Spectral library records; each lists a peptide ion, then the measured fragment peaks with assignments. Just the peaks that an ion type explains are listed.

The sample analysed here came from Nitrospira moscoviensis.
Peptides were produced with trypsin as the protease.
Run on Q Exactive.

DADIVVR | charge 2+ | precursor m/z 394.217
> 72.081 39 Imm-V
> 86.097 100 Imm-L/I
> 88.040 24 a1
> 112.087 10 Imm-R-NH3
> 159.076 64 a2
> 175.118 47 y1
> 185.164 10 IV-CO internal
> 187.070 21 b2
> 201.122 35 DI-CO internal
> 213.158 7 IV internal
> 229.116 8 DI internal
> 257.161 8 y2-NH3
> 274.186 16 y2
> 373.253 26 y3
> 486.341 15 y4
> 601.362 22 y5
Confidence in the match: 0.99